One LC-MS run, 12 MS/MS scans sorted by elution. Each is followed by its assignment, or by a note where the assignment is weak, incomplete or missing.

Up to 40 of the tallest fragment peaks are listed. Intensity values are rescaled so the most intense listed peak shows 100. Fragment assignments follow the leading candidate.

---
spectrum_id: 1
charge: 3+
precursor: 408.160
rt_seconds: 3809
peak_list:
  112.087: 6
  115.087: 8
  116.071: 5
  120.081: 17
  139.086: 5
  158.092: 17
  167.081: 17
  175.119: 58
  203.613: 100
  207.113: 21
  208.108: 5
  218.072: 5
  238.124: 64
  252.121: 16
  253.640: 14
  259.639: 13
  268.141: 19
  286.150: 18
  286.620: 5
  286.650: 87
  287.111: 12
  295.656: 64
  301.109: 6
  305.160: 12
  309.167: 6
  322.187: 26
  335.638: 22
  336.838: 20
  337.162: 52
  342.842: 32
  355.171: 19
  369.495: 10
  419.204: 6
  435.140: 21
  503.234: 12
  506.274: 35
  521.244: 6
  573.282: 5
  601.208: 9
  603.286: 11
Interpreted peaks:
| m/z | ion |
|---|---|
| 175.119 | y1 |
| 506.274 | y4 |
| 322.187 | y2 |
| 435.140 | b3-H2O |
| 355.171 | b3-H3PO4 |
| 268.141 | b2-H2O |
| 286.150 | b2 |
| 158.092 | y1-NH3 |
| 120.081 | imm(F) |
| 253.640 | y4++ |
| 305.160 | y2-NH3 |
| 112.087 | imm(R-NH3) |
| 218.072 | b3-H2O++ |
Candidates:
1. ERS[Phospho]PS[Phospho]PSFR	0.99
Modified residues: phosphorylation on S3 and phosphorylation on S5
Chemical formula: C45H73N15O21P2
Explained intensity: 30%
Cleavages seen: 4 of 8
Species: Homo sapiens

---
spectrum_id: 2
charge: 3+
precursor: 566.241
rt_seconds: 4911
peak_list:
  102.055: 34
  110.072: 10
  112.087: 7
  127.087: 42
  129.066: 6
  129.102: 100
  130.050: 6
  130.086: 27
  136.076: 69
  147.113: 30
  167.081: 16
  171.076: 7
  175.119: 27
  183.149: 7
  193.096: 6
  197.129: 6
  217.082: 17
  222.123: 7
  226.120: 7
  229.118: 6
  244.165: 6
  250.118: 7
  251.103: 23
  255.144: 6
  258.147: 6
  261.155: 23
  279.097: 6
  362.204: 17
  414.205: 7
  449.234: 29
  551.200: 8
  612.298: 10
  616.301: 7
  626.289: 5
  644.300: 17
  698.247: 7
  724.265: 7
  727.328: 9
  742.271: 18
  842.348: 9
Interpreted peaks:
| m/z | ion |
|---|---|
| 129.102 | y1-H2O |
| 136.076 | imm(Y) |
| 102.055 | imm(E) |
| 147.113 | y1 |
| 449.234 | y4 |
| 130.086 | y1-NH3 |
| 251.103 | int(YS) |
| 261.155 | y2 |
| 742.271 | b6 |
| 644.300 | b6-H3PO4 |
| 362.204 | y3 |
| 612.298 | y5 |
| 842.348 | y7 |
| 727.328 | y6 |
| 414.205 | b4-H3PO4 |
| 112.087 | imm(R-NH3) |
| 724.265 | b6-H2O |
| 229.118 | int(LD) |
| 279.097 | int(DY) |
Candidates:
1. SRS[Phospho]TTELDDYSTNK	0.45
2. SRST[Phospho]TELDDYSTNK	0.30
3. S[Phospho]RSTTELDDYSTNK	0.20
Species: Homo sapiens

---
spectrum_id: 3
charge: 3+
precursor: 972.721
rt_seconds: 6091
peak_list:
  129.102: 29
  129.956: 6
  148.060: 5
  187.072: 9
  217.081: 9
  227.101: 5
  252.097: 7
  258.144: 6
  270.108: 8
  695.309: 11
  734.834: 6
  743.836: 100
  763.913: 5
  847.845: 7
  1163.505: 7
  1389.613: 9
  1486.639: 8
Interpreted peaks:
| m/z | ion |
|---|---|
| 743.836 | y14++ |
| 129.102 | y1-H2O |
| 695.309 | y13++ |
| 217.081 | int(SE) |
| 1389.613 | y13 |
| 187.072 | int(EG) |
| 1163.505 | y11 |
| 734.834 | y14-H2O++ |
| 258.144 | y2-NH3 |
| 227.101 | int(PE) |
Candidates:
1. GSSEQAES[Phospho]DNMDVPPEDDSKEGAGEQK	0.20
2. GSS[Phospho]EQAESDNMDVPPEDDSKEGAGEQK	0.20
3. GS[Phospho]SEQAESDNMDVPPEDDSKEGAGEQK	0.20

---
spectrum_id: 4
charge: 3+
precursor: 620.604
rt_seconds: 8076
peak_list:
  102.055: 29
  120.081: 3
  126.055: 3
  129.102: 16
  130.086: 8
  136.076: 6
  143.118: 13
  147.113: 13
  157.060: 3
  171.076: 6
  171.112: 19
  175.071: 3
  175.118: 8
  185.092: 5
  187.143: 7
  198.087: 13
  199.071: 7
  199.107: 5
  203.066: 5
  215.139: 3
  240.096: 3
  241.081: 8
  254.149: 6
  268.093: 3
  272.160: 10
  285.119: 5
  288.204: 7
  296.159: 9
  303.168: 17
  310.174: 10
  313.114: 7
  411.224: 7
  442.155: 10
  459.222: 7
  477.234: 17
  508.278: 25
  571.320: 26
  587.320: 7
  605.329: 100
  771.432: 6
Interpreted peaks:
| m/z | ion |
|---|---|
| 605.329 | y5 |
| 102.055 | imm(E) |
| 508.278 | y4 |
| 171.112 | b2 |
| 303.168 | y5++ |
| 129.102 | y1-H2O |
| 143.118 | a2 |
| 147.113 | y1 |
| 310.174 | y2 |
| 272.160 | b3 |
| 296.159 | int(PPT) |
| 130.086 | y1-NH3 |
| 411.224 | y3 |
| 187.143 | int(TL-CO) |
| 587.320 | y5-H2O |
| 459.222 | int(PPTY) |
| 254.149 | b3-H2O |
| 136.076 | imm(Y) |
| 199.107 | int(PT) |
| 215.139 | int(TL) |
Candidates:
1. VATLNSEEES[Phospho]DPPTYK	0.65
2. VATLNS[Phospho]EEESDPPTYK	0.25
Species: Homo sapiens

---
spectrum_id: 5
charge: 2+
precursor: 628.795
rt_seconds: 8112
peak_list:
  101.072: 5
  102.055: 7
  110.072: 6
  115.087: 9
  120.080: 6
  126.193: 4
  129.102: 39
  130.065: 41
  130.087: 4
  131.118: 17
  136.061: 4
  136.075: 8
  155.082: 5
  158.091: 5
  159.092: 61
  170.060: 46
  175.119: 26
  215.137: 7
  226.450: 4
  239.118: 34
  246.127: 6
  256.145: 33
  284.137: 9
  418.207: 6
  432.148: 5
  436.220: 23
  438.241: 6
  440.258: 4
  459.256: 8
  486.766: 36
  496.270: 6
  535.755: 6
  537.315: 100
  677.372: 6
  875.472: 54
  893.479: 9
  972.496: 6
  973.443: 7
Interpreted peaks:
| m/z | ion |
|---|---|
| 537.315 | y5 |
| 159.092 | imm(W) |
| 875.472 | y9-H3PO4 |
| 486.766 | y10-H3PO4++ |
| 256.145 | a2 |
| 175.119 | y1 |
| 284.137 | b2 |
| 973.443 | y9 |
| 438.241 | y9-H3PO4++ |
| 535.755 | y10++ |
| 677.372 | y7-H3PO4 |
| 158.091 | y1-NH3 |
| 440.258 | y4 |
Candidates:
1. WPPTAS[Phospho]PPPAR	0.95
Modified residues: phosphorylation on S6
Chemical formula: C55H82N15O17P
Explained intensity: 53%
Cleavages seen: 5 of 10
Species: Homo sapiens

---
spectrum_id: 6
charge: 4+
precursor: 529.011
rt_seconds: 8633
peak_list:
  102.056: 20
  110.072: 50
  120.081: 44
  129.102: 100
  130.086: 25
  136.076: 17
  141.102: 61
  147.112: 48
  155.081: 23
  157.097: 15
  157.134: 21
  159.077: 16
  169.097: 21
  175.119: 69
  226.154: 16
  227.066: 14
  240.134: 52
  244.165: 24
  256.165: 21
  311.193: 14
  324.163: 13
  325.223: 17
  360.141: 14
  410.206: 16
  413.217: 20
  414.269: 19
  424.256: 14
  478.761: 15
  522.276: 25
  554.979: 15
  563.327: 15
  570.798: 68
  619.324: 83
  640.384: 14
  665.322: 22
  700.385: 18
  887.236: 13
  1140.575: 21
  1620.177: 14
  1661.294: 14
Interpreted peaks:
| m/z | ion |
|---|---|
| 619.324 | y11++ |
| 175.119 | y1 |
| 570.798 | y10++ |
| 110.072 | imm(H) |
| 120.081 | imm(F) |
| 522.276 | y9++ |
| 155.081 | int(PG) |
| 665.322 | b7-H3PO4 |
| 1140.575 | y10 |
| 413.217 | y11+++ |
| 700.385 | y5 |
| 226.154 | int(PK) |
| 159.077 | int(SA) |
| 478.761 | y8++ |
| 563.327 | y4 |
Candidates:
1. TPKDS[Phospho]PGIPPSANAHQLFR	0.75
2. T[Phospho]PKDSPGIPPSANAHQLFR	0.15
Species: Homo sapiens

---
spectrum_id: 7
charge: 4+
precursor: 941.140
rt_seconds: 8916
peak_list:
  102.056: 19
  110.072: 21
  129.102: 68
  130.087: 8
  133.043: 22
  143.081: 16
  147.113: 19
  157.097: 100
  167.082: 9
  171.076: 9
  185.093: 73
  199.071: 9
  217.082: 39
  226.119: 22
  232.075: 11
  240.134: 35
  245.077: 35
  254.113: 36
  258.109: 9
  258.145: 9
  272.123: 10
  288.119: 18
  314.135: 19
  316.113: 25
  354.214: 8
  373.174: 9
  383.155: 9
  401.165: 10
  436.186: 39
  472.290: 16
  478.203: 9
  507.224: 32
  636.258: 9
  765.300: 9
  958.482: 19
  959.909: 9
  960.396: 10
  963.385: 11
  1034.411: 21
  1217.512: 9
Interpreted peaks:
| m/z | ion |
|---|---|
| 157.097 | a2 |
| 185.093 | b2 |
| 129.102 | y1-H2O |
| 217.082 | int(SE) |
| 436.186 | y3 |
| 254.113 | y4++ |
| 245.077 | int(DE) |
| 507.224 | y4 |
| 316.113 | int(ADE) |
| 226.119 | int(PQ) |
| 133.043 | imm(C(cam)) |
| 1034.411 | y9-H3PO4 |
| 147.113 | y1 |
| 314.135 | int(PSE) |
| 102.056 | imm(E) |
| 288.119 | int(SEA) |
| 143.081 | int(AA) |
| 232.075 | int(C[Carbamidomethyl]A) |
| 963.385 | y8-H3PO4 |
| 401.165 | b4 |
| 272.123 | b3 |
| 199.071 | int(SE-H2O) |
| 959.909 | y17-H3PO4++ |
| 383.155 | y6++ |
| 258.109 | int(AAD) |
| 765.300 | y6 |
| 167.082 | b2-H2O |
| 1217.512 | y21-H3PO4++ |
| 258.145 | y2-H2O |
| 636.258 | y5 |
| 354.214 | int(PQK) |
| 130.087 | y1-NH3 |
Candidates:
1. SPSEAADEVC[Carbamidomethyl]ALEEKEPQKNESSNAS[Phospho]EEEAC[Carbamidomethyl]EK	0.80
2. SPSEAADEVC[Carbamidomethyl]ALEEKEPQKNESS[Phospho]NASEEEAC[Carbamidomethyl]EK	0.05
3. SPSEAADEVC[Carbamidomethyl]ALEEKEPQKNES[Phospho]SNASEEEAC[Carbamidomethyl]EK	0.05
Species: Homo sapiens

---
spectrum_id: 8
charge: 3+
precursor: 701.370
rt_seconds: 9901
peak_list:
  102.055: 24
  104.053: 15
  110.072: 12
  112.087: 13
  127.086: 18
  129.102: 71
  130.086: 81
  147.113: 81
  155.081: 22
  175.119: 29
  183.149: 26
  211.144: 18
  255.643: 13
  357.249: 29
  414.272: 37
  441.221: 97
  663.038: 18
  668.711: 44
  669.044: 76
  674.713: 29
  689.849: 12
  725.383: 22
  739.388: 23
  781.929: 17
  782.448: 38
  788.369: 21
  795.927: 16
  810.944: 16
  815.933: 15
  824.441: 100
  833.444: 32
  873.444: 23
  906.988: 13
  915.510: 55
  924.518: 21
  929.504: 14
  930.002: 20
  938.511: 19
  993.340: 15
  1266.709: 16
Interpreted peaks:
| m/z | ion |
|---|---|
| 824.441 | b15-H3PO4++ |
| 441.221 | b4-H3PO4 |
| 130.086 | y1-NH3 |
| 147.113 | y1 |
| 669.044 | precursor-H3PO4+++ iso1 |
| 129.102 | y1-H2O |
| 668.711 | precursor-H3PO4+++ |
| 782.448 | y14++ |
| 414.272 | y4 |
| 357.249 | y3 |
| 183.149 | int(PI-CO) |
| 739.388 | b13-H3PO4++ |
| 873.444 | b15++ |
| 155.081 | int(GP) |
| 788.369 | b13++ |
| 924.518 | y17-H3PO4++ |
| 930.002 | y16++ |
| 211.144 | int(PI) |
| 127.086 | int(GP-CO) |
| 795.927 | b14-H3PO4++ |
| 929.504 | b17-H3PO4++ |
| 112.087 | imm(R-NH3) |
| 689.849 | b12-H3PO4++ |
Candidates:
1. RSQS[Phospho]PINC[Carbamidomethyl]IRPSVLGPLK	0.75
2. RS[Phospho]QSPINC[Carbamidomethyl]IRPSVLGPLK	0.15
Species: Homo sapiens

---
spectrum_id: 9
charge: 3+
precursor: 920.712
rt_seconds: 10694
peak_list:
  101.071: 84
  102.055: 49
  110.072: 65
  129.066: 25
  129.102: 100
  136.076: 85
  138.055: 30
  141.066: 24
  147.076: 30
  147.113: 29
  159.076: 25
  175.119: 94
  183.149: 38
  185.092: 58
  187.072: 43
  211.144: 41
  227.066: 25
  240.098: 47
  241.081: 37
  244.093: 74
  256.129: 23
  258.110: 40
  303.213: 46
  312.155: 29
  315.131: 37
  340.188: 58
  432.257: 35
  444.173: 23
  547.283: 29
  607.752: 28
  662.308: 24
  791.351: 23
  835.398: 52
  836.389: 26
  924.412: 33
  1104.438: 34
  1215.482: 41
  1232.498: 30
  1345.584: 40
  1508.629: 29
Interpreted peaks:
| m/z | ion |
|---|---|
| 175.119 | y1 |
| 136.076 | imm(Y) |
| 101.071 | imm(Q) |
| 340.188 | int(PLE) |
| 102.055 | imm(E) |
| 303.213 | y2 |
| 187.072 | b2 |
| 1345.584 | y11-H3PO4 |
| 315.131 | b3 |
| 432.257 | y3 |
| 1104.438 | y9-H3PO4 |
| 924.412 | y15-H3PO4++ |
| 1232.498 | y10-H3PO4 |
| 547.283 | y4 |
| 1508.629 | y12-H3PO4 |
| 159.076 | a2 |
| 662.308 | y5 |
| 791.351 | y6 |
| 444.173 | b4 |
Candidates:
1. ADQEQQDPLEYLQS[Phospho]DEEDDEKR	0.99
Modified residues: phosphorylation on S14
Chemical formula: C109H167N30O52P
Explained intensity: 49%
Cleavages seen: 9 of 21
Species: Homo sapiens

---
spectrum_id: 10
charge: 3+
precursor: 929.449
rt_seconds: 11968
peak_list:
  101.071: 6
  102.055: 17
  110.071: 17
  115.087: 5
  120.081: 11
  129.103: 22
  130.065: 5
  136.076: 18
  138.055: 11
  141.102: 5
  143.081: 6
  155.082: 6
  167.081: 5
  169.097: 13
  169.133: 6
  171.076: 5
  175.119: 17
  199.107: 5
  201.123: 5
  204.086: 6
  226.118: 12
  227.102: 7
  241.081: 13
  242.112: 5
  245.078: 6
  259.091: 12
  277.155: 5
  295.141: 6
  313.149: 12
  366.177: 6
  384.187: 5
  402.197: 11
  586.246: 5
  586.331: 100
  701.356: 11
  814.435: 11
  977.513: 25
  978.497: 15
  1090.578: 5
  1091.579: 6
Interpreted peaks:
| m/z | ion |
|---|---|
| 586.331 | y5 |
| 977.513 | y8 |
| 136.076 | imm(Y) |
| 175.119 | y1 |
| 169.097 | int(AP) |
| 313.149 | b4-H2O |
| 701.356 | y6 |
| 402.197 | b5 |
| 814.435 | y7 |
| 143.081 | b2 |
| 1091.579 | y9 iso1 |
| 115.087 | a2 |
| 1090.578 | y9 |
| 141.102 | int(AP-CO) |
| 199.107 | int(TP) |
| 384.187 | b5-H2O |
| 277.155 | int(IY) |
Candidates:
1. AASTAPSSTSTPAASS[Phospho]AGLIYIDPSNLR	0.20
2. AASTAPSSTST[Phospho]PAASSAGLIYIDPSNLR	0.20
3. AASTAPSSTSTPAAS[Phospho]SAGLIYIDPSNLR	0.15
4. AASTAPSSTS[Phospho]TPAASSAGLIYIDPSNLR	0.10

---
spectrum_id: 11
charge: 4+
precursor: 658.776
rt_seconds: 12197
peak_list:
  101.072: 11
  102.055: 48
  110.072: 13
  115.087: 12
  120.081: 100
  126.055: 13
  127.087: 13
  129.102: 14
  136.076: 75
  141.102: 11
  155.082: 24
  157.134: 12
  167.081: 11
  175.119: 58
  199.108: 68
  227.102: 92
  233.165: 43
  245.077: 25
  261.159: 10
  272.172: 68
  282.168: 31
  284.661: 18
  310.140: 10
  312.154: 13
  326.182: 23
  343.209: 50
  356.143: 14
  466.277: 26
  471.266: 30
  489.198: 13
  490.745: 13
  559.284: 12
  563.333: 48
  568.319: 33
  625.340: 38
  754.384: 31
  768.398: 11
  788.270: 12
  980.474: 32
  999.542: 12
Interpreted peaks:
| m/z | ion |
|---|---|
| 120.081 | imm(F) |
| 227.102 | int(PE) |
| 136.076 | imm(Y) |
| 199.108 | int(PE-CO) |
| 175.119 | y1 |
| 343.209 | y3 |
| 102.055 | imm(E) |
| 233.165 | a2 |
| 625.340 | y7 |
| 568.319 | y6 |
| 980.474 | y10 |
| 754.384 | y8 |
| 471.266 | y5 |
| 245.077 | int(DE) |
| 155.082 | int(GP) |
| 326.182 | y3-NH3 |
| 284.661 | y6++ |
| 356.143 | int(PEE) |
| 127.087 | int(GP-CO) |
| 490.745 | y10++ |
| 489.198 | int(PEFD) |
| 261.159 | b2 |
Candidates:
1. LFPEFDDS[Phospho]DYDEVPEEGPGAPAR	0.55
2. LFPEFDDSDY[Phospho]DEVPEEGPGAPAR	0.30
Species: Homo sapiens

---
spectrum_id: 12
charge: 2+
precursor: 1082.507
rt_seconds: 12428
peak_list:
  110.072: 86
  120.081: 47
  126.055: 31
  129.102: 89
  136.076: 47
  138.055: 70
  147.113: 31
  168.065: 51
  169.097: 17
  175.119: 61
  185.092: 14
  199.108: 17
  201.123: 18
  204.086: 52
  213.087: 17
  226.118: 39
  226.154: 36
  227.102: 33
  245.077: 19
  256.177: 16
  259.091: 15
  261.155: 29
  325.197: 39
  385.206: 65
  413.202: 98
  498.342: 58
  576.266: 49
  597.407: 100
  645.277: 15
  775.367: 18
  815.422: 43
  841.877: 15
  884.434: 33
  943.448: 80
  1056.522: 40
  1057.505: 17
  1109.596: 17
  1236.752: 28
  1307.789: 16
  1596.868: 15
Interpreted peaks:
| m/z | ion |
|---|---|
| 413.202 | b4 |
| 129.102 | y1-H2O |
| 385.206 | a4 |
| 576.266 | b5 |
| 136.076 | imm(Y) |
| 120.081 | imm(F) |
| 815.422 | y8 |
| 147.113 | y1 |
| 261.155 | y2 |
| 1109.596 | y11-H3PO4 |
Candidates:
1. [Gln->pyro-Glu]-QSTLYSFFPKS[Phospho]PALSDANK	0.85
Modified residues: cyclisation to pyroglutamate on the N-terminus and phosphorylation on S11
Chemical formula: C96H143N22O33P
Explained intensity: 33%
Cleavages seen: 5 of 18
Species: Homo sapiens

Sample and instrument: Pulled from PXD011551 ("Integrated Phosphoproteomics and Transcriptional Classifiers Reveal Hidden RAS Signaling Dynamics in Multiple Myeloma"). The sample was taken from Homo sapiens. Phosphoproteomics of human multiple myeloma cell lines to study RAS-related signaling. Here two lines, MM.1S and AMO-1, are profiled in three biological replicates each, label-free. Enzyme used for proteolysis: trypsin. Data were collected with HCD fragmentation on Q Exactive Plus.